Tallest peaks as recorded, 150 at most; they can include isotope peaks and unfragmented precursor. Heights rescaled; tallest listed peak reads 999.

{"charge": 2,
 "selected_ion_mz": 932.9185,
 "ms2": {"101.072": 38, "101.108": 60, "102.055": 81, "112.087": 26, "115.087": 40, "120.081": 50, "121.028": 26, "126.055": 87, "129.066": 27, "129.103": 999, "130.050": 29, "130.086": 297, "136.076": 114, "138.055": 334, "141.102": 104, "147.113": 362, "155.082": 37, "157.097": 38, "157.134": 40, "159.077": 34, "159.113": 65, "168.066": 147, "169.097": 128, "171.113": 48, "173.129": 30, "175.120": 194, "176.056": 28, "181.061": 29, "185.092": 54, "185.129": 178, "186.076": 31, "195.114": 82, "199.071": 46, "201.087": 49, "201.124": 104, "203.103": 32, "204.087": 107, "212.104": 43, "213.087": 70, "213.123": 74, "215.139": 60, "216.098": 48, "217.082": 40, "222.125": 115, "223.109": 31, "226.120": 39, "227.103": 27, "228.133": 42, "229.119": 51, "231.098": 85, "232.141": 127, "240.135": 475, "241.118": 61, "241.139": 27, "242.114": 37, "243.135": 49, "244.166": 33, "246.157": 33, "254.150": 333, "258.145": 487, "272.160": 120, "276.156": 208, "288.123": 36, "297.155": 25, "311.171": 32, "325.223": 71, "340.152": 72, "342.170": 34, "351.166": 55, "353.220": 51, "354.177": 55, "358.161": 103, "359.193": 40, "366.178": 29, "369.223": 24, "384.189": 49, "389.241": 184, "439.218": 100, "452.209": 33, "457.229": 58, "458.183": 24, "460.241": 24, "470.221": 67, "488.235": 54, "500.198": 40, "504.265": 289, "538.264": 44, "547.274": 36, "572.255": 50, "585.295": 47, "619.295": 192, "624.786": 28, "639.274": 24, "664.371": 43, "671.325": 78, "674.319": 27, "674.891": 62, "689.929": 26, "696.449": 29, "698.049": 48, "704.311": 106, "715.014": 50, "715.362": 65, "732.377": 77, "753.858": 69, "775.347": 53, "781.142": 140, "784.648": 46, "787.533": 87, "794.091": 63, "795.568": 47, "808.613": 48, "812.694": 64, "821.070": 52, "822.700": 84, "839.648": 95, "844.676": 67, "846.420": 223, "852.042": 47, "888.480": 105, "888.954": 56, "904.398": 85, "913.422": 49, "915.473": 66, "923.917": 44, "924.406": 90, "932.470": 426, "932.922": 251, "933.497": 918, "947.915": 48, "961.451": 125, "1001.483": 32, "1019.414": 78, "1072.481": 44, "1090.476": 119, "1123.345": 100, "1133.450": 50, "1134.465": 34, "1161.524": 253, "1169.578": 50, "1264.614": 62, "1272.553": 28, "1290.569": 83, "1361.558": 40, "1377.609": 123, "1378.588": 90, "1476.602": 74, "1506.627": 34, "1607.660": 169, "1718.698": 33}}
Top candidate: KETESEAEDNLDDLEK
Probability: 99%
Mods: none | Theoretical neutral mass: 1863.8222 Da | Precursor mass error: +0.2 ppm | Taxon: Homo sapiens | Order not shown by the fragments: K1-E2
Peaks accounted for: 101.108 [a1]; 102.055 [E immonium]; 129.103 [y1-H2O]; 130.086 [y1-NH3]; 147.113 [y1]; 240.135 [b2-H2O]; 241.118 [b2-NH3]; 241.139 [b2-H2O 13C]; 258.145 [b2]; 276.156 [y2]; 340.152 [DLE-H2O internal]; 342.170 [b3-NH3]; 358.161 [DLE internal]; 359.193 [b3]; 389.241 [y3]; 457.229 [LDDL internal]; 460.241 [a4]; 470.221 [b4-H2O]; 488.235 [b4]; 504.265 [y4]; 572.255 [y10-H2O++]; 619.295 [y5]; 704.311 [b6]; 715.362 [y6-NH3]; 732.377 [y6]; 775.347 [b7]; 846.420 [y7]; 904.398 [b8]; 923.917 [prec-H2O++]; 924.406 [prec-NH3++]; 932.922 [prec++]; 961.451 [y8]; 1019.414 [b9]; 1072.481 [y9-H2O]; 1090.476 [y9]; 1133.450 [b10]; 1161.524 [y10]; 1272.553 [y11-H2O]; 1290.569 [y11]; 1361.558 [b12]; 1377.609 [y12]; 1476.602 [b13]; 1506.627 [y13]; 1718.698 [b15]

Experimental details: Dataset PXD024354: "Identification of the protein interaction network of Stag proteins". Organism of origin: Homo sapiens. Proteolysis: trypsin. Acquired on Q Exactive. Charge deconvolution was applied to those fragments whose charge was readable.